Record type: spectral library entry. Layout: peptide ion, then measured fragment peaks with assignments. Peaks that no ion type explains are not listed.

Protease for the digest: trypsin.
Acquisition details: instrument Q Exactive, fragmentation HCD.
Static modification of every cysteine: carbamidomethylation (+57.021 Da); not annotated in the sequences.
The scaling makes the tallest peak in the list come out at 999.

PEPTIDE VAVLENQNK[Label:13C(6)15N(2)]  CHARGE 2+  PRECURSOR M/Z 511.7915
(101.072 328) [imm. Q] | (102.056 427) [imm. E] | (137.117 746) [y1-18] | (143.118 600) [a2] | (155.128 427) [y1] | (171.113 999) [b2] | (270.181 221) [b3] | (640.312 327) [y5] | (753.399 432) [y6] | (852.458 330) [y7]
How sure: 99%

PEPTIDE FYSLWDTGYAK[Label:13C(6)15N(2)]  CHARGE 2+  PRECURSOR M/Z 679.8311
(120.081 999) [imm. F] | (136.076 859) [imm. Y] | (137.117 394) [y1-18] | (155.128 136) [y1] | (159.091 116) [imm. W] | (173.129 220) [internal SL-28] | (201.123 66) [internal SL] | (226.163 55) [y2] | (283.145 576) [a2] | (311.139 166) [b2] |
(380.161 54) [b3-18] | (398.173 49) [b3] | (547.294 129) [y5] | (662.318 129) [y6] | (848.404 200) [y7] | (961.477 51) [y8] | (1048.515 206) [y9]
How sure: 99%

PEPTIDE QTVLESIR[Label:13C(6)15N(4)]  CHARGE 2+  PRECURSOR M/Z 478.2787
(101.072 438) [a1] | (102.056 567) [imm. E] | (185.128 892) [y1] | (212.104 543) [b2-18] | (213.087 207) [b2-17] | (385.244 696) [y3] | (469.272 819) [prec-18^2] | (514.287 880) [y4] | (627.372 999) [y5] | (726.439 792) [y6]
How sure: 99%

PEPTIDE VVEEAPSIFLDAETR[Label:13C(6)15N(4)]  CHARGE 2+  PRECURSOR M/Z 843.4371
(102.056 65) [imm. E] | (120.081 124) [imm. F] | (171.149 460) [a2] | (185.128 54) [y1] | (199.144 390) [b2] | (201.124 48) [internal SI] | (229.119 58) [internal VE] | (241.080 44) [internal EE-18] | (259.093 212) [internal EE] | (286.175 138) [y2] |
(312.120 75) [internal EEA-18] | (328.187 129) [b3] | (330.131 240) [internal EEA] | (429.198 204) [internal VEEA] | (457.232 75) [b4] | (486.254 188) [y4] | (528.259 45) [b5] | (579.801 53) [y10^2] | (601.277 42) [y5] | (714.362 55) [y6] |
(861.430 241) [y7] | (1061.546 58) [y9] | (1158.606 999) [y10] | (1229.624 171) [y11] | (1358.677 124) [y12] | (1487.711 116) [y13]
How sure: 99%

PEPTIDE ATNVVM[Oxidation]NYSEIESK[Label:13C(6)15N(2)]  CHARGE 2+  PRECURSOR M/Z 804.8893
(136.076 269) [imm. Y] | (137.117 559) [y1-18] | (173.093 277) [b2] | (242.158 268) [y2] | (269.125 767) [b3-18] | (287.136 999) [b3] | (353.190 241) [y3-18] | (358.209 548) [a4] | (371.201 215) [y3] | (386.203 620) [b4] |
(484.285 248) [y4] | (700.357 202) [y6] | (977.462 346) [y8] | (1124.501 262) [y9] | (1223.558 668) [y10]
How sure: 99%